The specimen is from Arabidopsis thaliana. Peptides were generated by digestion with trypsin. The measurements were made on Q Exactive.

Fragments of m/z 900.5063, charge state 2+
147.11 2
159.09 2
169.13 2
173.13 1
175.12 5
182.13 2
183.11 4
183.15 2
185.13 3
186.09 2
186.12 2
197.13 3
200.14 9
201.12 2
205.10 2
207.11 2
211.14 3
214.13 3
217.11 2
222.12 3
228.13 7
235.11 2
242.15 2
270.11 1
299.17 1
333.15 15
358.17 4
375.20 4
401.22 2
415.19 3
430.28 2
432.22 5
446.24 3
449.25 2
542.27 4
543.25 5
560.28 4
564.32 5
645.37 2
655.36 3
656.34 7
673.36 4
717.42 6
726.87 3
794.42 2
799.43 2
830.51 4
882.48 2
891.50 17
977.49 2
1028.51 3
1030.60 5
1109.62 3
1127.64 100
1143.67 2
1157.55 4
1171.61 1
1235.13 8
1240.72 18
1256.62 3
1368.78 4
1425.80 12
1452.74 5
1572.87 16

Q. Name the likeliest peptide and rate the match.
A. QVFGQLPEALSSLALAR
P(correct): 99%

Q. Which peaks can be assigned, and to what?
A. y11 at 1127.64 | y12 at 1240.72 | p-H2O 2+ at 891.50 | y15 at 1572.87 | int FGQ at 333.15 | y14 at 1425.80 | a2 at 200.14 | b2 at 228.13 | b6-NH3 at 656.34 | y7 at 717.42 | y11 2+ at 564.32 | b4 at 432.22 | b5-NH3 at 543.25 | y1 at 175.12 | y10 at 1030.60 | y13 at 1368.78 | b3-NH3 at 358.17 | b5 at 560.28 | b3 at 375.20 | y8 at 830.51 | b6 at 673.36 | b5-H2O at 542.27 | b6-H2O at 655.36 | b4-NH3 at 415.19 | y11-H2O at 1109.62 | int FGQL at 446.24 | int QL at 242.15 | int GQ at 186.09 | y4 at 430.28 | int FG at 205.10 | int GQL at 299.17

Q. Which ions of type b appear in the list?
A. b2, b3, b4, b5 and b6.

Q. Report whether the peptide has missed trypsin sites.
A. None present.

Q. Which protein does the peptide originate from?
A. Kinesin-like protein KIN-14B (KIN14B, Q9FKP4), residues 1206 to 1222 (other genes whose proteins hold it: 5).